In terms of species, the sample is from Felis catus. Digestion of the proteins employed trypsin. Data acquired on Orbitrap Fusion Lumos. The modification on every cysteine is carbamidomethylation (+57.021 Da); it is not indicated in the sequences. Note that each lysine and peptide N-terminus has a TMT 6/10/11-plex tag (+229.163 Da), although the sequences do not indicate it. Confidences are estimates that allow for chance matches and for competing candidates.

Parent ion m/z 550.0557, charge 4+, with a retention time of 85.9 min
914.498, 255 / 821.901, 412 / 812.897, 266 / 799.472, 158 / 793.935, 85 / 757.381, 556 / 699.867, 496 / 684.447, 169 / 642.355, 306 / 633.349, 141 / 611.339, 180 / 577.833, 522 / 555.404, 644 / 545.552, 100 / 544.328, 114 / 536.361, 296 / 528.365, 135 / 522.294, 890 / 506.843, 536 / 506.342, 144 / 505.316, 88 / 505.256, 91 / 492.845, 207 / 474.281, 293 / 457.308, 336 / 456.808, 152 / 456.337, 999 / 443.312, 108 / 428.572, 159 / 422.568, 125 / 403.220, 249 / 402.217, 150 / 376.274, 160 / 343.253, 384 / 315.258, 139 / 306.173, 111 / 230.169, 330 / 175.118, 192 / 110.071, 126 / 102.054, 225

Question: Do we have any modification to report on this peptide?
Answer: Negative.

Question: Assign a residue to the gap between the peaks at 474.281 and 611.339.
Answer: The two peaks differ by 137.058; this matches histidine (H), residue mass 137.059.

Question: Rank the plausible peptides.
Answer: {"ILVEDDEGKEHWIR": 0.99}

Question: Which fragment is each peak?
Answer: 102.05 (Imm-E), 110.07 (Imm-H), 175.12 (y1), 230.17 (intact tag), 306.17 (y4^2), 315.26 (a1), 343.25 (b1), 428.57 (y8^3), 456.34 (b2), 474.28 (y3), 505.26 (y10^3), 544.33 (internal EGK), 545.55 (prec-18^4), 555.40 (b3), 577.83 (y7^2), 611.34 (y4), 633.35 (y8-18^2), 642.36 (y8^2), 684.45 (b4), 699.87 (y9^2), 757.38 (y10^2), 793.94 (b10^2), 799.47 (b5), 812.90 (y11-18^2), 821.90 (y11^2), 914.50 (b6)

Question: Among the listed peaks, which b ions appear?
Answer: b1, b2, b3, b4, b5, b6 and b10.

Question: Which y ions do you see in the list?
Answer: y1, y3, y4, y7, y8, y9, y10 and y11.